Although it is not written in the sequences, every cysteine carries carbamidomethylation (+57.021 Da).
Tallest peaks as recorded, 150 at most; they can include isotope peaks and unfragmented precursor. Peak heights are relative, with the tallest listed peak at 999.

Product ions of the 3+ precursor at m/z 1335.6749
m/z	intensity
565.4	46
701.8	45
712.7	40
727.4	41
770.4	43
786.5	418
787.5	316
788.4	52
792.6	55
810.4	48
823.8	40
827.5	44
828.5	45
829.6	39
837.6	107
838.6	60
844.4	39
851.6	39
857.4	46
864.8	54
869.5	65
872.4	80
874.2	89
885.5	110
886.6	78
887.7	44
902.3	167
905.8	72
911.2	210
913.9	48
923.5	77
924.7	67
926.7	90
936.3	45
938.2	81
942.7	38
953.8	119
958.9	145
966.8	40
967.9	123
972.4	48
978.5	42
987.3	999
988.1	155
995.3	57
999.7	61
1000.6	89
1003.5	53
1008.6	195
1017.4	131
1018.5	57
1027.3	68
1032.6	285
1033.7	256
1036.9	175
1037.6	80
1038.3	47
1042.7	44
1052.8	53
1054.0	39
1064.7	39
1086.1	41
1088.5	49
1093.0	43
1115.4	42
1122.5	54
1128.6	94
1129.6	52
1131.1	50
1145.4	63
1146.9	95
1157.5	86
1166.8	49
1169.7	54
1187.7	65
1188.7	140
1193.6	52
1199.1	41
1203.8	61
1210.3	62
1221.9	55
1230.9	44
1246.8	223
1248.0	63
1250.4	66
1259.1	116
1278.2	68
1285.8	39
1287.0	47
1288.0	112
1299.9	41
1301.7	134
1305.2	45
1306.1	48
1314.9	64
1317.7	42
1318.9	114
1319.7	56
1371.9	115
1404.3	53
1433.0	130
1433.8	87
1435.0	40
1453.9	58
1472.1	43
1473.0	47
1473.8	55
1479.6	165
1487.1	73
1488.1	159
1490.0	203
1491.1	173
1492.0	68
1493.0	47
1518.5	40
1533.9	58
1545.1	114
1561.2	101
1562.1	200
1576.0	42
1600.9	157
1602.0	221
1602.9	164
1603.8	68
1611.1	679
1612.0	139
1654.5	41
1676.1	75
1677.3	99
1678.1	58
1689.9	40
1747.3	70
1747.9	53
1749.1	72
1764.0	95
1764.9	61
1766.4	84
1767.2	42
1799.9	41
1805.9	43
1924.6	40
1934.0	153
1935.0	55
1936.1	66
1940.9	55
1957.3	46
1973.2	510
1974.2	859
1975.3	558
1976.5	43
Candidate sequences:
1. ESANPDRVMQELTEYGLVPEAWGGETIFVPLSALTGK | strong
Modifications: none
Formula: C179H278N44O58S
Error: +3.8 ppm
Intensity explained: 32%
Bond coverage: 17 of 36
From protein: Translation initiation factor IF-2 (infB, P17889)
Location: 331-367
Protein's organism: Bacillus subtilis
Precursor neutral mass: 4004.003 Da
Order not shown by the fragments: E1-R7, E11-E14, P19-E20, G24-E25, T26-I27, P30-K37
Annotated peaks: 770.4 is b7 | 786.5 is y8 | 869.5 is b8 | 874.2 is y17++ | 885.5 is y9 | 886.6 is y9 isotope | 911.2 is b16++ | 967.9 is b17++ | 987.3 is y19++ | 1000.6 is b9 | 1017.4 is b18++ | 1032.6 is y10 | 1036.9 is y20++ | 1128.6 is b10 | 1129.6 is b10 isotope | 1246.8 is y12 | 1248.0 is y12 isotope | 1433.0 is y14 | 1433.8 is y14 isotope | 1490.0 is y15 | 1491.1 is y15 isotope | 1561.2 is b28++ | 1600.9 is b14 | 1676.1 is y16 | 1764.0 is b15 | 1764.9 is b15 isotope | 1934.0 is b17 | 1935.0 is b17 isotope | 1973.2 is y19

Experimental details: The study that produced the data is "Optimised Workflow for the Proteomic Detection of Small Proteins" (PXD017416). Species: Bacillus subtilis subsp. subtilis str. 168. Sample conditions: strain: 168 trp+; material: cells (intracellular proteins); extract: Lys-C digest; method: LTQ Orbitrap Elite, CID. Fragment ions were generated by CID. MS2 resolution: low (0.5 m/z tolerance).